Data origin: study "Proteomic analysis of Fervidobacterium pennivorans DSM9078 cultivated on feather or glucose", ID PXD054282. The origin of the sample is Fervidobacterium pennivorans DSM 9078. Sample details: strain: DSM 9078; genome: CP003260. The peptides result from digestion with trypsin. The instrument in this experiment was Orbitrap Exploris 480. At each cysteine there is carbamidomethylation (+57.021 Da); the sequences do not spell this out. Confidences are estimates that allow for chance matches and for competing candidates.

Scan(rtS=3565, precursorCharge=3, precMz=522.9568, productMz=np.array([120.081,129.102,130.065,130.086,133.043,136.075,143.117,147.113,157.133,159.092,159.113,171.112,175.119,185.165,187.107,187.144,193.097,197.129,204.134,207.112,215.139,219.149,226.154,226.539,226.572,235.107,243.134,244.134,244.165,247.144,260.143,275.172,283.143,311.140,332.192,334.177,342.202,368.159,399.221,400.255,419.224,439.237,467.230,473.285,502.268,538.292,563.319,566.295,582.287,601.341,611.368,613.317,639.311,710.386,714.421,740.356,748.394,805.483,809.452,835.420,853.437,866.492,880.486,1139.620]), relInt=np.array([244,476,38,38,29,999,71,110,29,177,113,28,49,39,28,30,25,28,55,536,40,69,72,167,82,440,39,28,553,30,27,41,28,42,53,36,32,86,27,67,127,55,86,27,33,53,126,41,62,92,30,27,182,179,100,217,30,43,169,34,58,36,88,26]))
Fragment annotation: y1-H2O at 129.102, y1-NH3 at 130.086, imm Y at 136.075, y1 at 147.113, y2-NH3 at 187.107, y2 at 204.134, b2 at 260.143, y3 at 275.172, y4 at 332.192, internal-ELV at 342.202, y5 at 419.224, b4 at 502.268, y6 at 582.287, b5 at 601.341, y7 at 639.311, b6 at 714.421, y8 at 740.356, y9 at 853.437
Assignment: MKELVILTGYSGAGK
Certainty: 99%
Mods: none; Elemental formula: C70H119N17O21S; Calculated monoisotopic mass: 1565.8487 Da; Error: -0.1 ppm; Intensity explained: 39%; Cleavages seen: 12 of 14; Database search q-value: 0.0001; Taxon: Fervidobacterium pennivorans; Residues the ladder does not order: M1-K2, E3-L4
Likely also present: YAVFYGVPK, charge 2, m/z 522.28; its peaks: b2 at 235.107, y2 at 244.165, b3 at 334.177, y4 at 400.255, y5 at 563.319, y6 at 710.386, y7 at 809.452, y8 at 880.486